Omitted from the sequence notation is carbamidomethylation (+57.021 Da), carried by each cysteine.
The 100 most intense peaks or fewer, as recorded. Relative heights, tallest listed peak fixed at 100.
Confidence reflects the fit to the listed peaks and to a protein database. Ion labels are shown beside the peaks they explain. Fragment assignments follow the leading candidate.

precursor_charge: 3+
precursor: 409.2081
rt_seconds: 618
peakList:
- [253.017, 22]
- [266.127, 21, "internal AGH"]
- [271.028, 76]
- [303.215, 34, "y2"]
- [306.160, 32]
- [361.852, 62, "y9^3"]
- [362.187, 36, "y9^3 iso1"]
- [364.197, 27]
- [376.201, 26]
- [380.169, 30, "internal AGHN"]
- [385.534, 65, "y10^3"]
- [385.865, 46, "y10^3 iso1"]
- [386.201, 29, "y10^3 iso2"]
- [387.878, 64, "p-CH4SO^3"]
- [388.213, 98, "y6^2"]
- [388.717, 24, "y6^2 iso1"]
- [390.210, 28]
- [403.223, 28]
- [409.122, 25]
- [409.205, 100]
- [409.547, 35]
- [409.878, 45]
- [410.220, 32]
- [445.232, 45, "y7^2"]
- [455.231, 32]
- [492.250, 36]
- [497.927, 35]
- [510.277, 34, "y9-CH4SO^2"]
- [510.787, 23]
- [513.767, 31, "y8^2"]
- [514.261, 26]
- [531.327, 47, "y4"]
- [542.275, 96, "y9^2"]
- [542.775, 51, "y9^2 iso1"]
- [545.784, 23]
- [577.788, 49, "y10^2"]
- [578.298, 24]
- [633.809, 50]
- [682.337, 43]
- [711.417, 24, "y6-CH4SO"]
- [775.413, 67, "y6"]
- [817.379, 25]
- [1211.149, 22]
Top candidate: AAGHNPM[+15.9949]DIKR
How sure: confident
Lower-ranked matches: none in contention
Modified residues: oxidation on M7 | Precursor error: -0.7 ppm | Matched intensity: 54% | From protein: Chaperonin GroEL 2 (groEL2, Q1D2S1) | Measured neutral mass: 1224.602 Da | Order not fixed by the main ion series: P6-M7, D8-I9, K10-R11

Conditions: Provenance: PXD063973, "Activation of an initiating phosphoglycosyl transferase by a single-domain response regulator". Source organism: Myxococcus xanthus DK 1622. Sample conditions: strain: DK1622 background; material: cells. Peptides were produced with trypsin as the protease. The measurements used Orbitrap Exploris 480 as the mass spectrometer and HCD for fragmentation.